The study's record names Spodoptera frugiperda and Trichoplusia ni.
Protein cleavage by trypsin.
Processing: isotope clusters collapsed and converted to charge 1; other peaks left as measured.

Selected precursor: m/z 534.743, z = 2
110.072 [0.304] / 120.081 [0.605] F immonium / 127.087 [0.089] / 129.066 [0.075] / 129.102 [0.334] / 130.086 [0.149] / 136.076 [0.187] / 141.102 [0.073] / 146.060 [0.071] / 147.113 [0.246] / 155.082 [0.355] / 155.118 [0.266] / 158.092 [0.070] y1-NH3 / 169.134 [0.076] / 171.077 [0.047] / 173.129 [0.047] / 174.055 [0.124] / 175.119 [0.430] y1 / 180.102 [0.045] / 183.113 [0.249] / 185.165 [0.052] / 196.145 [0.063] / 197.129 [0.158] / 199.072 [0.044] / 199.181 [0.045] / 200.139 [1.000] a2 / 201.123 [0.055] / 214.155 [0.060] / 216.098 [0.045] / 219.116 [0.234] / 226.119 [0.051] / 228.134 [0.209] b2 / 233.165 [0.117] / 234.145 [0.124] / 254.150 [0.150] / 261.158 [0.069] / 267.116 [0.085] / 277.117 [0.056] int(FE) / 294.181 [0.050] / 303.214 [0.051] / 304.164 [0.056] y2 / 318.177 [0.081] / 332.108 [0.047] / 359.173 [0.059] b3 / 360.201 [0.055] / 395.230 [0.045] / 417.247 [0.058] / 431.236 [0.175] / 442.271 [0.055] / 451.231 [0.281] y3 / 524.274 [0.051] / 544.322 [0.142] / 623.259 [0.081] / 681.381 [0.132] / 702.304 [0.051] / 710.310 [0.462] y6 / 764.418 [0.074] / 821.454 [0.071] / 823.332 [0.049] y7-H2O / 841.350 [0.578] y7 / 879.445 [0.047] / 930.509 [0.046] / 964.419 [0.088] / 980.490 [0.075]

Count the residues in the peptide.
A total of 9 residues.

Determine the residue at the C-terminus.
R = arginine.

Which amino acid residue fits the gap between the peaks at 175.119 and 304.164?
The gap comes to 129.045. The residue that fits is glutamate (E), residue mass 129.043.

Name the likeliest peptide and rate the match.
{"NLMSGDFER": "fairly confident"}

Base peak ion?
m/z 200.139 is due to a2, that is, the first 2 residues (NL), charge 1+, minus CO.

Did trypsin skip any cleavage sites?
It has none.

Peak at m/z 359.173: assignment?
At m/z 359.173 the ion is b3, which denotes the first 3 residues (NLM), charge 1+.

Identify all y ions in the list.
y1, y2, y3, y6 and y7.